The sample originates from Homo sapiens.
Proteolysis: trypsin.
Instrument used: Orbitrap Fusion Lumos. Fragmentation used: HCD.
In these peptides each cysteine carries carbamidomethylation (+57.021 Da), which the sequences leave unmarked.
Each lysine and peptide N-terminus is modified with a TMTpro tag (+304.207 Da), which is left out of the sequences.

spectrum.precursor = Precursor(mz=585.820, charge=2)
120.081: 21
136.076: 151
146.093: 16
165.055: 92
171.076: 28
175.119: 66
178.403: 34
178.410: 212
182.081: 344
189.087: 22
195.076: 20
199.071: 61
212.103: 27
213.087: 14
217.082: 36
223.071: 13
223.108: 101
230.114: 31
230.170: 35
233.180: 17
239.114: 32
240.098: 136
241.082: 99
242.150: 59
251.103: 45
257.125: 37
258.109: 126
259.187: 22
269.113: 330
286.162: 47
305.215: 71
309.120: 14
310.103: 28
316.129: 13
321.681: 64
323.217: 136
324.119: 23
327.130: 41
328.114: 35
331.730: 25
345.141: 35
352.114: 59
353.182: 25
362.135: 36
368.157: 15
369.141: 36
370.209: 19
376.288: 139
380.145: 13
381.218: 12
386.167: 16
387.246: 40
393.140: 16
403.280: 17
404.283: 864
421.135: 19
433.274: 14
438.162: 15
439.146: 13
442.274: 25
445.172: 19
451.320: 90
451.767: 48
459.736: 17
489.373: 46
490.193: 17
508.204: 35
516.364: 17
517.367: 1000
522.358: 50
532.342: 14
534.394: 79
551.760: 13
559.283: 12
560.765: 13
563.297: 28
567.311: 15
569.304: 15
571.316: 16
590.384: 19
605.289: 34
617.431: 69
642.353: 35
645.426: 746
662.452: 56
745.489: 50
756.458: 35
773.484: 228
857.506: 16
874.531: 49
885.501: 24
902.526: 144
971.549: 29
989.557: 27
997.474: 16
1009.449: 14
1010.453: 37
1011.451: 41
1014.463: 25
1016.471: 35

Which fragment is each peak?
182.081 = y(1) +Y, 269.113 = y(2) +S, 404.283 = b(1) +V, 517.367 = b(2) +I, 645.426 = b(3) +Q, 773.484 = b(4) +Q, 902.526 = b(5) +E, 989.557 = b(6) +S, 251.103 = y(2)-H2O, 380.145 = y(3)-H2O, 508.204 = y(4)-H2O, 756.458 = b(4)-NH3, 885.501 = b(5)-NH3, 971.549 = b(6)-H2O, 376.288 = a(1), 489.373 = a(2), 617.431 = a(3), 745.489 = a(4), 874.531 = a(5), 189.087 = internal ES-CO, 199.071 = internal ES-H2O, 217.082 = internal ES, 230.114 = internal QE-CO, 240.098 = internal QE-H2O, 242.150 = internal IQ, 257.125 = internal QQ, 258.109 = internal QE, 327.130 = internal QES-H2O, 345.141 = internal QES, 368.157 = internal QQE-H2O, 370.209 = internal IQQ, 386.167 = internal QQE, 136.076 = Y immonium, 305.215 = whole tag

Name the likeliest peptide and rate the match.
VIQQESY (99%)

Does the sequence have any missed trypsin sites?
The peptide contains none.